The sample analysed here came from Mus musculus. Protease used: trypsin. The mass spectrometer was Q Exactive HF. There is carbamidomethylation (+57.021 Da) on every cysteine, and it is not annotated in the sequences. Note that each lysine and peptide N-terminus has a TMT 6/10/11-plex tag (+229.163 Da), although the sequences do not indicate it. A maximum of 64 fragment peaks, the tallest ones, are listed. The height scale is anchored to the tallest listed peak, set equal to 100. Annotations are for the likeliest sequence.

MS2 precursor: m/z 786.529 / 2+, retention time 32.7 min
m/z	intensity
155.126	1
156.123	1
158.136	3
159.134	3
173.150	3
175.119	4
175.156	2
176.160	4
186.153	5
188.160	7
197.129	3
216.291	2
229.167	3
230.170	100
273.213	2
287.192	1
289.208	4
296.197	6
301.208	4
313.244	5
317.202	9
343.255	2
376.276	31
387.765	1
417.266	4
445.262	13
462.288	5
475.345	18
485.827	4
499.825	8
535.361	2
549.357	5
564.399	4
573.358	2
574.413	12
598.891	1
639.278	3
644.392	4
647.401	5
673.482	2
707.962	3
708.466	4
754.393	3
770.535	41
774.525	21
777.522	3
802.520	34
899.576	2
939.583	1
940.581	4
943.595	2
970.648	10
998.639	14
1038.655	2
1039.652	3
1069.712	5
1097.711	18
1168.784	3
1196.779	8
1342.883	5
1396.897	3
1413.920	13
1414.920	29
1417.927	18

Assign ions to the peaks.
PV internal = 197.129 | cleaved tag = 230.170 | a1 = 289.208 | PVV internal = 296.197 | b1 = 317.202 | y1 = 376.276 | a2 = 417.266 | b2 = 445.262 | y2 = 475.345 | b5(2+) = 499.825 | b6(2+) = 549.357 | y6(2+) = 564.399 | y3 = 574.413 | b7(2+) = 598.891 | y4 = 673.482 | y5 = 770.535 | a3 = 774.525 | prec-18(2+) = 777.522 | b3 = 802.520 | b4 = 899.576 | a5 = 970.648 | b5 = 998.639 | a6 = 1069.712 | b6 = 1097.711 | a7 = 1168.784 | b7 = 1196.779

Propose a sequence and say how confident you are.
#1 SQKPVVVK [almost certain, 99%]

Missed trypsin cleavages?
The peptide contains none.